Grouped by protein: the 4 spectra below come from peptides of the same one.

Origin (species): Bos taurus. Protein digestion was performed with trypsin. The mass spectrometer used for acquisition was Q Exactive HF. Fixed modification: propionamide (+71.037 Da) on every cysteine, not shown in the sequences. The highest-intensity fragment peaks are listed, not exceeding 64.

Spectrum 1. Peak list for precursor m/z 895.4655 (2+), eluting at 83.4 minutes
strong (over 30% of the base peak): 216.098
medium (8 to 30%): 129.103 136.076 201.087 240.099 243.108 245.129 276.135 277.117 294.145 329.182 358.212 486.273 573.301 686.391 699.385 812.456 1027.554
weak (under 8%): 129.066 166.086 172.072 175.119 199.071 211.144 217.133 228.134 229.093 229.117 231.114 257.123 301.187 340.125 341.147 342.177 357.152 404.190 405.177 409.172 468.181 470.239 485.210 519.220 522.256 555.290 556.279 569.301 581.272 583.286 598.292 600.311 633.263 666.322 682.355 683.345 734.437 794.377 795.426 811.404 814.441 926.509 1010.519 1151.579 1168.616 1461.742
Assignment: TNIPFLQNVLNNQQF (0.99)
Annotation:
- y1, 166.086
- b2-NH3, 199.071
- IP internal, 211.144
- b2, 216.098
- PF-CO internal, 217.133
- NI internal, 228.134
- NN internal, 229.093
- QN internal, 243.108
- PF internal, 245.129
- QQ internal, 257.123
- y2-H2O, 276.135
- y2-NH3, 277.117
- y2, 294.145
- a3, 301.187
- b3, 329.182
- QNV internal, 342.177
- NNQ internal, 357.152
- IPF internal, 358.212
- y3-H2O, 404.190
- y3-NH3, 405.177
- NNQQ internal, 485.210
- PFLQ internal, 486.273
- y4-NH3, 519.220
- b5-H2O, 555.290
- b5-NH3, 556.279
- b5, 573.301
- PFLQN internal, 600.311
- y5-NH3, 633.263
- b6, 686.391
- PFLQNV internal, 699.385
- b7, 814.441
- b9-NH3, 1010.519
- b9, 1027.554
- y12, 1461.742

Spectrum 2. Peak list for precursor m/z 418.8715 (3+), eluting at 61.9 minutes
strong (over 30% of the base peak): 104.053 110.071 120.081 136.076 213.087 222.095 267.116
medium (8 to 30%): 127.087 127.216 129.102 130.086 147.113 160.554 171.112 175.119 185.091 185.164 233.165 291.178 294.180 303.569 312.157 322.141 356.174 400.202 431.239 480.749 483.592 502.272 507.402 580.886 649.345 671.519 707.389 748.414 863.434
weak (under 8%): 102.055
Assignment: MYPDVFAHFK (0.99)
Annotation:
- imm M, 104.053
- imm H, 110.071
- imm F, 120.081
- y1-H2O, 129.102
- y1-NH3, 130.086
- imm Y, 136.076
- y1, 147.113
- PD-CO internal, 185.091
- PD internal, 213.087
- a2, 267.116
- y2, 294.180
- PDV internal, 312.157
- FAH internal, 356.174
- y3, 431.239
- y8++, 480.749
- y4, 502.272
- y5, 649.345
- y6, 748.414
- y7, 863.434

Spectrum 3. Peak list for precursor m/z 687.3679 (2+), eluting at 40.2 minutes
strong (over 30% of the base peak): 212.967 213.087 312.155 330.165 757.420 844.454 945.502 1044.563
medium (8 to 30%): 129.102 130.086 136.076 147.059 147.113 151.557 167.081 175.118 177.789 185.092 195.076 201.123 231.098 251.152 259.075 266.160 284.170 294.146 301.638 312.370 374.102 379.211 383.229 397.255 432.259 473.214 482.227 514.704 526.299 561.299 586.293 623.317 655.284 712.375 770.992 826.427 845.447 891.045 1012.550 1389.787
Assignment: ETVVTSPVEGTVR (0.99)
Annotation:
- SP-H2O internal, 167.081
- y1, 175.118
- SP internal, 185.092
- TV internal, 201.123
- b2-H2O, 213.087
- b2, 231.098
- b3-H2O, 312.155
- b3, 330.165
- y7++, 379.211
- y4, 432.259
- y5, 561.299
- y7, 757.420
- y8, 844.454
- y9, 945.502
- y10, 1044.563

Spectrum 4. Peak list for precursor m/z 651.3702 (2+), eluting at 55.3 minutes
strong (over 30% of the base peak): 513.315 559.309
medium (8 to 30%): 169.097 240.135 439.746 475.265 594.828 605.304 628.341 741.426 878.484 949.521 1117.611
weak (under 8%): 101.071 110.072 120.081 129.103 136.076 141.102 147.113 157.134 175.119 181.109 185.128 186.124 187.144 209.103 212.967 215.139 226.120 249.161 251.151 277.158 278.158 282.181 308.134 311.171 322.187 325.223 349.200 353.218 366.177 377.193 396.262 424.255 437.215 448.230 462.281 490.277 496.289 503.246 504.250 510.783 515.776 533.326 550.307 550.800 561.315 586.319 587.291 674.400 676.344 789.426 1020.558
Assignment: IAPAAHLDPQLR (0.99)
Annotation:
- imm Q, 101.071
- imm H, 110.072
- AP-CO internal, 141.102
- a2, 157.134
- AP internal, 169.097
- y1, 175.119
- AH-CO internal, 181.109
- b2, 185.128
- AH internal, 209.103
- PQ internal, 226.120
- APA internal, 240.135
- HL internal, 251.151
- b3, 282.181
- APAA internal, 311.171
- AHL internal, 322.187
- a4, 325.223
- b4, 353.218
- HLD internal, 366.177
- PAAH internal, 377.193
- a5, 396.262
- b5, 424.255
- AHLD internal, 437.215
- y7++, 439.746
- y8++, 475.265
- PAAHL internal, 490.277
- y4-NH3, 496.289
- y9++, 510.783
- y4, 513.315
- y10-H2O++, 550.307
- y10-NH3++, 550.800
- y10++, 559.309
- b6, 561.315
- y11-NH3++, 586.319
- y11++, 594.828
- PAAHLD internal, 605.304
- y5, 628.341
- b7, 674.400
- y6, 741.426
- b8, 789.426
- y7, 878.484
- y8, 949.521
- y9, 1020.558
- y10, 1117.611

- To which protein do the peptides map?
  Pyruvate carboxylase, mitochondrial (PC, Q29RK2).

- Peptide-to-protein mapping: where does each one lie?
  IAPAAHLDPQLR (277-288), TNIPFLQNVLNNQQF (457-471), MYPDVFAHFK (1012-1021), ETVVTSPVEGTVR (1146-1158).

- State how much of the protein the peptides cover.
  Coverage: 50 of 1178 residues, 4%.